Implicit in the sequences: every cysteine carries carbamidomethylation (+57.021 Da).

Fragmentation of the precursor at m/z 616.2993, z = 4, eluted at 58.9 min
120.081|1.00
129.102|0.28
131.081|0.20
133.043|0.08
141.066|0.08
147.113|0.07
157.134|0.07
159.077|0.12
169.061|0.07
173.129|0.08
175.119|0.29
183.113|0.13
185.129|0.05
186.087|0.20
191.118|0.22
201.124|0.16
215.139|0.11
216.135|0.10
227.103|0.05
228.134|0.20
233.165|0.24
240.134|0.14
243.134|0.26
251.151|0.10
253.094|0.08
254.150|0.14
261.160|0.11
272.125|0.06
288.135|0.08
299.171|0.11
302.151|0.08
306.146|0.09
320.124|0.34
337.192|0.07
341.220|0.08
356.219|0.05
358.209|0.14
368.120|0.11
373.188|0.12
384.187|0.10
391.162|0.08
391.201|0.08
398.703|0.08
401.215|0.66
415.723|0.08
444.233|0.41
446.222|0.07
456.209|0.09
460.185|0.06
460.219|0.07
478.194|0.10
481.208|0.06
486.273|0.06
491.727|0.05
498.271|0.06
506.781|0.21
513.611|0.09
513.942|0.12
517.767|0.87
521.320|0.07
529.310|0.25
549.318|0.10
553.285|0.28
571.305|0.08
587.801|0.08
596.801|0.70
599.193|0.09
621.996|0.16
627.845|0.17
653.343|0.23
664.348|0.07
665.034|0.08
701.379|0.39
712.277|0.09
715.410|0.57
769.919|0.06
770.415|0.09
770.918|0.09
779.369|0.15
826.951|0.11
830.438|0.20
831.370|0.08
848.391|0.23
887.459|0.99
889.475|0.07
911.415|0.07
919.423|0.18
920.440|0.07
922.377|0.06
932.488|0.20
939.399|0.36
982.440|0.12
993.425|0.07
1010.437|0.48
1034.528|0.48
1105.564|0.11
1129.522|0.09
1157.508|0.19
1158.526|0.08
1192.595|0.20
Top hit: ANILHDDCAFLSAFGDVSKPER
Estimated probability: 0.99
Lower-ranked matches: none
Calculated mass: 2461.1696 Da | Precursor mass error: -0.6 ppm | Bond coverage: 17 of 21 | Species: Homo sapiens | Order not fixed by the main ion series: A1-N2, L4-H5, V17-S18, P20-E21
What each peak is: 120.08 Imm-F, 887.46 y8, 517.77 y9²⁺, 596.80 y11²⁺, 401.22 y3, 715.41 y6, 1010.44 b9, 1034.53 y9, 444.23 y8²⁺, 939.40 b8, 320.12 internal FGD, 175.12 y1, 553.29 y10²⁺, 529.31 y4, 233.17 internal FL-CO, 653.34 y12²⁺, 228.13 internal NI, 186.09 b2, 131.08 internal SA-CO, 1192.60 y11, 830.44 y7, 1157.51 b10, 201.12 internal LS, 779.37 b7, 358.21 y6²⁺, 183.11 internal LS-H2O, 982.44 a9, 159.08 internal SA, 299.17 b3, 1105.56 y10, 261.16 internal FL, 368.12 internal HDD, 384.19 y3-NH3, 251.15 internal LH, 549.32 b5, 216.14 internal SK, 306.15 internal SAF, 133.04 Imm-C(cam), 173.13 internal LS-CO, 341.22 internal NIL, 391.16 internal AFGD, 415.72 y7²⁺, 141.07 internal SA-H2O, 288.14 internal SAF-H2O, 253.09 internal HD, 587.80 y11-H2O²⁺, 169.06 b2-NH3, 521.32 a5, 664.35 b6, 272.13 internal GDV, 922.38 b8-NH3, 227.10 internal PE

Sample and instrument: In terms of species, the sample is from Homo sapiens. Conditions of this sample: clinical group: histologically normal; time: adult; material: monocytes; extract: basic reversed-phase peptide fractionation; method: basic reversed-phase fractionation, LTQ Orbitrap Elite; fraction: 23. The fragments were produced by HCD.